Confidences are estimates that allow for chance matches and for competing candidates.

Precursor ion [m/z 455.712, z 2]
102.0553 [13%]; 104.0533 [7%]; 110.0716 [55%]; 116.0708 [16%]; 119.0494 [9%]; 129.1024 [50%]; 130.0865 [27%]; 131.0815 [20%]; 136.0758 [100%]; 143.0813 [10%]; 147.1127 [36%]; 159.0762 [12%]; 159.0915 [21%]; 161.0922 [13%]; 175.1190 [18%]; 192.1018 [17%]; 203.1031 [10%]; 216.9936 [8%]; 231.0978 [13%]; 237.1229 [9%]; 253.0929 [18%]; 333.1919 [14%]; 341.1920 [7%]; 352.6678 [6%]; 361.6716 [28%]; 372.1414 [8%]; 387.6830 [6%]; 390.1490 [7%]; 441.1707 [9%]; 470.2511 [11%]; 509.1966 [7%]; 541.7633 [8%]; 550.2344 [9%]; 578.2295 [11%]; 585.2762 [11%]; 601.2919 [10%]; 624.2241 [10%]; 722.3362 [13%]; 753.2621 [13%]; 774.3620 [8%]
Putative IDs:
- STHDHWK (near certain, 99%)
Chemical formula: C40H55N13O12; Intensity explained: 48%; Cleavages seen: 5 of 6; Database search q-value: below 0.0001; From protein: Inorganic pyrophosphatase (PPA1, Q15181); Residues: 222-228; Protein's organism: Homo sapiens; Measured neutral mass: 909.409 Da; Order not shown by the fragments: S1-T2
Identified fragments: 110.0716: Imm-H, 129.1024: y1-H2O+, 147.1127: y1+, 361.6716: y5++, 130.0865: y1-NH3+, 159.0915: Imm-W, 333.1919: y2+, 161.0922: a2+, 722.3362: y5+, 470.2511: y3+, 585.2762: y4+, 578.2295: b5+, 441.1707: b4+, 550.2344: a5+, 390.1490: HDH internal, 352.6678: y5-H2O++

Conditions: Taxonomy: Homo sapiens. Conditions of this sample: material: brain tissue; clinical group: idiopathic Parkinson's disease. Proteins were subjected to digestion with trypsin. Acquisition: HCD on Q Exactive HF.